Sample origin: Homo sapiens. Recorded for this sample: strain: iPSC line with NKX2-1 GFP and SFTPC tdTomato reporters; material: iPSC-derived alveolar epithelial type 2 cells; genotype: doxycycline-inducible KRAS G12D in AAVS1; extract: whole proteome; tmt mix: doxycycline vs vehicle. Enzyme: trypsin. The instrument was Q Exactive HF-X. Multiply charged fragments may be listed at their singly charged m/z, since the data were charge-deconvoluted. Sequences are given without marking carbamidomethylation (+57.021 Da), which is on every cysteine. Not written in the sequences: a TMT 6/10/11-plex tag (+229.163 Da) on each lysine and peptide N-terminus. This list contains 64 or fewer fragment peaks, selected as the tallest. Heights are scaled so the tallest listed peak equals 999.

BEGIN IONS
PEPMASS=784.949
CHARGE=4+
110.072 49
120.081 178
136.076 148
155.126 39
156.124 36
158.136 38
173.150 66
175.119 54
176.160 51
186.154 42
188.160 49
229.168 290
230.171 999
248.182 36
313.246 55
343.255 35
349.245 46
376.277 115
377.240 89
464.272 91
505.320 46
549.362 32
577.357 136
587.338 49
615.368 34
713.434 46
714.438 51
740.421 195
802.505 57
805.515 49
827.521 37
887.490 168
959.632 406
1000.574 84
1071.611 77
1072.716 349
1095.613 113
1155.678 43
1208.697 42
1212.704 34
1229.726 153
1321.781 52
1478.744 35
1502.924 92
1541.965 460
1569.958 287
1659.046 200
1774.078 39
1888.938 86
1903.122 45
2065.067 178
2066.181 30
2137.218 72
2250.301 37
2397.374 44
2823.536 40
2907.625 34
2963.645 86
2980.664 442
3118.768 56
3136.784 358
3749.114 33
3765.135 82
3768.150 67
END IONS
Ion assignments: imm. F at 120.081 | imm. Y at 136.076 | intact tag at 230.171 | a1 at 349.245 | y1 at 376.277 | b1 at 377.240 | b2 at 464.272 | y2 at 505.320 | a3 at 549.362 | b3 at 577.357 | int. DKN at 587.338 | b4 at 740.421 | b5 at 887.490 | y4 at 959.632 | b6 at 1000.574 | b7 at 1071.611 | y5 at 1072.716 | b10 at 1478.744 | y8 at 1659.046 | y9 at 1774.078 | y10 at 1903.122 | b13 at 2065.067 | y11 at 2066.181 | y12 at 2137.218 | y13 at 2250.301 | y14 at 2397.374 | prec at 3136.784
Call: FSLYFLAYEDKNDIPKEK
Match confidence: 99%
Modifications: only the fixed ones | Formula: C137[13C]16H234N26[15N]4O39 | Calculated mass: 3135.7668 Da | Explained intensity: 56% | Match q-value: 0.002 | Protein's organism: Homo sapiens | Order taken from the database: K11-D13, P15-K16